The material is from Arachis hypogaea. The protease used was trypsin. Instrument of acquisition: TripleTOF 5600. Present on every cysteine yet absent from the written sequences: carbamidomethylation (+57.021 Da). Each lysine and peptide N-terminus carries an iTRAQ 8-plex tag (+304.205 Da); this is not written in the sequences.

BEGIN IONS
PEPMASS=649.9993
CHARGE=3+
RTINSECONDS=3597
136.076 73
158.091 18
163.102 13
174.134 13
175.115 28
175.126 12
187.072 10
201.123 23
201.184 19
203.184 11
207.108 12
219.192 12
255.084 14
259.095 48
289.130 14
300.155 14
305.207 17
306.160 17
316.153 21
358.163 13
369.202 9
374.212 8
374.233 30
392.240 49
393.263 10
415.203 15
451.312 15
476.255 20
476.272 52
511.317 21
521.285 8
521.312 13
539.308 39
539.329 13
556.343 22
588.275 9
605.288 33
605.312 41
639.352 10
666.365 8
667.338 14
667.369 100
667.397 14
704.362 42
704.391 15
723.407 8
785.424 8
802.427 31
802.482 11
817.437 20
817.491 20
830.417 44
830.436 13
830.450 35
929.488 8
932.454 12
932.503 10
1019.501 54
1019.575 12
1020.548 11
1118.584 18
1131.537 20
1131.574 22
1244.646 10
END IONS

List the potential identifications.
1. SFQYVSDLVEGLMR | 99%

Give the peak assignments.
imm. Y: 136.076
y1-NH3+: 158.091
internal EG: 187.072
y2-NH3+: 289.130
internal EGL: 300.155
y2+: 306.160
b1+: 392.240
y4+: 476.272
a2+: 511.317
b2-H2O+: 521.312
b2+: 539.308
y5-NH3+: 588.275
y5+: 605.312
b3+: 667.369
b4+: 830.436
b5+: 929.488
y8+: 932.503
y9+: 1019.501
y10+: 1118.584
b7+: 1131.574
b8+: 1244.646

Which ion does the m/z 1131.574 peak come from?
m/z 1131.574 is identified as b7+, representing the first 7 residues (SFQYVSD), charge 1+.

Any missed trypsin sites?
Zero.